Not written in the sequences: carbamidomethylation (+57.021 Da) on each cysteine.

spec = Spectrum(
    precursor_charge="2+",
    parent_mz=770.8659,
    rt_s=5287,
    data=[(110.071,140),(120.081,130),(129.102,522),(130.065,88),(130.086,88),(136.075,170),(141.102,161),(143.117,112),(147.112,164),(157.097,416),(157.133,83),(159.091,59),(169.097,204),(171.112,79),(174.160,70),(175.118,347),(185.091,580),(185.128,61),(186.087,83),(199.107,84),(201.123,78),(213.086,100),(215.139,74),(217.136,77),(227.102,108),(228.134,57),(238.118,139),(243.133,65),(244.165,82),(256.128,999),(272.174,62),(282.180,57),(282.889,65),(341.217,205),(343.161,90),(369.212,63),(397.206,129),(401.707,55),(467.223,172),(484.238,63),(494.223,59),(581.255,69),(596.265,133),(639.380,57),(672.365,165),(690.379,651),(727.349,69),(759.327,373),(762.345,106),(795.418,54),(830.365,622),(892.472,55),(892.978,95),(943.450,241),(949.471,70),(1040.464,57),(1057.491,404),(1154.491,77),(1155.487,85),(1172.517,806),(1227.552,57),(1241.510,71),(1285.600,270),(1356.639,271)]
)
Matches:
1. SPAIDNLAYEYER | confident
Modified residues: none
Elemental formula: C68H101N17O24
Calculated monoisotopic mass: 1539.7205 Da
Mass error: -2.1 ppm
Matched intensity: 66%
Bond coverage: 11 of 12
Protein's organism: Sparus aurata
Stretches of unproven order: Y11-E12
Ions assigned:
y1 175.118
y3 467.223
y4 596.265
y5 759.327
y6 830.365
y7 943.450
y8 1057.491
y9 1172.517
y10 1285.600
y11 1356.639
y12²⁺ 727.349
b2 185.091
b3 256.128
b4 369.212
b5 484.238
y8-NH3 1040.464
y9-NH3 1155.487
b3-H2O 238.118
b6-NH3 581.255
a2 157.097
a3 228.134
a4 341.217
precursor-NH3²⁺ 762.345
int. PA-CO 141.102
int. AI-CO 157.133
int. PA 169.097
int. AI 185.128
int. PAI 282.180
int. IDN 343.161
int. PAID 397.206
imm(Y) 136.075

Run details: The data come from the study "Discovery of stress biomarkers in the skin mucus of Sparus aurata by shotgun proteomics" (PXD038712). The biological material was derived from Sparus aurata. Recorded for this sample: material: skin mucus; treatment: repeated net-handling. Digestion: trypsin. The instrument in this experiment was Q Exactive.